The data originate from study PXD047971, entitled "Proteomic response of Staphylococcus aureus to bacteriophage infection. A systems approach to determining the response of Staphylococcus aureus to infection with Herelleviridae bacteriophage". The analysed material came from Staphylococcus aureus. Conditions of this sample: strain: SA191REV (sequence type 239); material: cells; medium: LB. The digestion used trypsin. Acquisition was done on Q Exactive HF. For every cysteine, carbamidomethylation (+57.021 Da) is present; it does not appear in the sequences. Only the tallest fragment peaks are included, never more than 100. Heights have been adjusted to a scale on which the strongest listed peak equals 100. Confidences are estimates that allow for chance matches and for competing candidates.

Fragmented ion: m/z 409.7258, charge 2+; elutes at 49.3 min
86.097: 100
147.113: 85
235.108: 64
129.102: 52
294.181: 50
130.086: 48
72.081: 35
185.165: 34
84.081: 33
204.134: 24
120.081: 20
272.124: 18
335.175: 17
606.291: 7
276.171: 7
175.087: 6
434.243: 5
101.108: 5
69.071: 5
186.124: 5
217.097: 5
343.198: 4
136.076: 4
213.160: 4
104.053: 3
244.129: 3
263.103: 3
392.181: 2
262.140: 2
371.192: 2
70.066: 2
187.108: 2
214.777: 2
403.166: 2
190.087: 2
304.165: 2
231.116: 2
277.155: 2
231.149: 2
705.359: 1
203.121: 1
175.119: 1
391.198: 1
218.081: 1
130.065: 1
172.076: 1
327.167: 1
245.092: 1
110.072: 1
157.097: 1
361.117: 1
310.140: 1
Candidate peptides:
- IVGDVMGK - 99%
Elemental formula: C35H63N9O11S | Calculated mass: 817.4368 Da | Explained intensity: 71% | Bond coverage: 6 of 7 | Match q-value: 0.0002 | Neutral mass: 817.437 Da
Fragment assignments: {"Imm-V": 72.081, "Imm-K-NH3": 84.081, "Imm-L/I": 86.097, "Imm-K": 101.108, "Imm-M": 104.053, "y1-H2O": 129.102, "y1-NH3": 130.086, "y1": 147.113, "internal VG": 157.097, "a2": 185.165, "y2-H2O": 186.124, "y2-NH3": 187.108, "internal VM-CO": 203.121, "y2": 204.134, "b2": 213.160, "internal VM": 231.116, "internal VGD": 272.124, "y3": 335.175, "internal VGDV": 371.192, "internal GDVM": 403.166, "y4": 434.243, "y6": 606.291, "y7": 705.359}